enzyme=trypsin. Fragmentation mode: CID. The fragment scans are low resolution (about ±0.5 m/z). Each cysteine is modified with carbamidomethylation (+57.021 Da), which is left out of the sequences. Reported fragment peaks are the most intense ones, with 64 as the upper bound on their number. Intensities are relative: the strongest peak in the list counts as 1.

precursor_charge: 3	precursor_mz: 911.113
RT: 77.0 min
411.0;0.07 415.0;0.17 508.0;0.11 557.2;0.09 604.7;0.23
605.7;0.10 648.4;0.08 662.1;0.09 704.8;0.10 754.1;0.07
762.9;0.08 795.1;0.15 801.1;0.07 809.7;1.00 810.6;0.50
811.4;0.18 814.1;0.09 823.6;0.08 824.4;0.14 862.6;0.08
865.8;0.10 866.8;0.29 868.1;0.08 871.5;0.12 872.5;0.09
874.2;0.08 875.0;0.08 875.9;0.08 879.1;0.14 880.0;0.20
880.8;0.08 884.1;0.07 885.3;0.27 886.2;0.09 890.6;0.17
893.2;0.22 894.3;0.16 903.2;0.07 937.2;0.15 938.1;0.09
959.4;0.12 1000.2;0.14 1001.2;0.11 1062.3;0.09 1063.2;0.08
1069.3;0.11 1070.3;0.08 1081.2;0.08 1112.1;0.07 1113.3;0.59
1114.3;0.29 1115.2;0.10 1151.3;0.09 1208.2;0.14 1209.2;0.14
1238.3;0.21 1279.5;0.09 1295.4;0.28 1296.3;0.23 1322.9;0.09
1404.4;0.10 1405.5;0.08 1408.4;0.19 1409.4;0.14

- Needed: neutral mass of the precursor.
  From (m/z − 1.00728) × 3 we get 2730.317 Da.

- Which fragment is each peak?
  {"y4": 508.0, "b9++": 557.2, "y10++": 604.7, "y11++": 662.1, "b12++": 704.8, "y6": 795.1, "y14++": 809.7, "b7": 814.1, "y16++": 959.4, "b8": 1000.2, "b8 13C": 1001.2, "b9": 1113.3, "b9 13C": 1114.3, "y10": 1208.2, "b12": 1408.4, "b12 13C": 1409.4}

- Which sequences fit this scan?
  THAYEIVWIPVVDPSTQWTDAM(ox)R, firm